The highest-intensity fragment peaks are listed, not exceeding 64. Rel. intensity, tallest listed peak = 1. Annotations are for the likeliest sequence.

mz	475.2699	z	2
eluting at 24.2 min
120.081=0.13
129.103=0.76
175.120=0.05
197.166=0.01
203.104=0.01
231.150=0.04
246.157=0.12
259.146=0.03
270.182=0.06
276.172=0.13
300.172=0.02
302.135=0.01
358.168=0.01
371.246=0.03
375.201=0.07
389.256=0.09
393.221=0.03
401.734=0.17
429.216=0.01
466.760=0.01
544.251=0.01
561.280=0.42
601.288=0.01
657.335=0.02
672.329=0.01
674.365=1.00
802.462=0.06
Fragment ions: 175.120: y1, 246.157: y2, 375.201: y3, 561.280: y4, 674.365: y5, 802.462: y6, 401.734: y6 2+, 276.172: b2, 389.256: b3, 544.251: y4-NH3, 657.335: y5-NH3, 393.221: y6-NH3 2+, 259.146: b2-NH3, 371.246: b3-H2O, 300.172: internal-LW, 429.216: internal-LWE, 120.081: F immonium
Ranked matches:
1. FKLWEAR: secure, 99%
Elemental formula: C46H68N12O10
Monoisotopic mass: 948.5181 Da
Precursor mass error: +7.5 ppm
Share of listed intensity explained: 72%
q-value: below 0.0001
Protein's organism: Nitratidesulfovibrio vulgaris
Observed mass: 948.525 Da

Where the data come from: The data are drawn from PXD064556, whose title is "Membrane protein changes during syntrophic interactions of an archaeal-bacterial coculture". The study covers Nitratidesulfovibrio vulgaris str. Hildenborough and Methanococcus maripaludis S2. Recorded for this sample: material: whole cells; medium: CCMA medium, anaerobic, 37 °C; time: stationary phase. The proteins had been digested by trypsin. MS instrument: Orbitrap Exploris 480 | fragmentation: HCD.